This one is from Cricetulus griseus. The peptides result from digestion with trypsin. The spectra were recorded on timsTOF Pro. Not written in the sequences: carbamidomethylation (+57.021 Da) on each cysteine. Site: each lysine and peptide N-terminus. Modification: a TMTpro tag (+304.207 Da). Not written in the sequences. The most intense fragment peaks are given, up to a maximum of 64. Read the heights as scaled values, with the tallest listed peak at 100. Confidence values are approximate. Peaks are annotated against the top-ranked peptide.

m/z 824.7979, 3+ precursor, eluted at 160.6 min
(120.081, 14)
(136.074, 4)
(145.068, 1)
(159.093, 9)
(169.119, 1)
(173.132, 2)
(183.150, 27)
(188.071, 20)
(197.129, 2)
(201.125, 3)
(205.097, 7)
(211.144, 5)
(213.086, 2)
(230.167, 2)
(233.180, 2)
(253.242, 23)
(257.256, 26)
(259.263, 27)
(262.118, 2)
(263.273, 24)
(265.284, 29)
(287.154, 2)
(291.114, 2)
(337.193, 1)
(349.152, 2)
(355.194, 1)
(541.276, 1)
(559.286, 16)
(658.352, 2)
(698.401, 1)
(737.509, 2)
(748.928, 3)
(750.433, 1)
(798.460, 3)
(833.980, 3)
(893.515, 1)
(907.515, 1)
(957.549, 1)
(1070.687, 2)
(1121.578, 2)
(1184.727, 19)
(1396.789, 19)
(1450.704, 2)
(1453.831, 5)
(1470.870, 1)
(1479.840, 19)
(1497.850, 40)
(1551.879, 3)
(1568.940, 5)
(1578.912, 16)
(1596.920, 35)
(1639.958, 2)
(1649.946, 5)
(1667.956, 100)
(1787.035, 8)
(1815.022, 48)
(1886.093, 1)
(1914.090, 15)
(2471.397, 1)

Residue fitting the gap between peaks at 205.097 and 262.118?
gap=57.021; residue=glycine (G); residue mass=57.021

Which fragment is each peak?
{"205.10": "y1", "262.12": "y2", "349.15": "y3", "559.29": "y5", "658.35": "y6", "737.51": "b1", "1070.69": "b4", "1184.73": "b5", "1497.85": "b8", "1596.92": "b9", "1667.96": "b10", "1815.02": "b11", "1914.09": "b12", "957.55": "b12^2+", "541.28": "y5-H2O", "1479.84": "b8-H2O", "1578.91": "b9-H2O", "1649.95": "b10-H2O", "1639.96": "a10", "1787.04": "a11", "1886.09": "a12", "183.15": "internal PI-CO", "197.13": "internal VP", "211.14": "internal PI", "213.09": "internal PD", "355.19": "internal PISG", "120.08": "immonium F", "136.07": "immonium Y", "159.09": "immonium W"}

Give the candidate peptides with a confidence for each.
- KIGYNPDTVAFVPISGW, probability 0.99

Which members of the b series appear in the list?
b1, b4, b5, b8, b9, b10, b11 and b12.

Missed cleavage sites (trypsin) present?
1 missed, following K1.

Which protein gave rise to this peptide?
Elongation factor 1-alpha 1 (EEF1A1, P62629), residues 180 to 196; it is shared, with other genes numbering 3.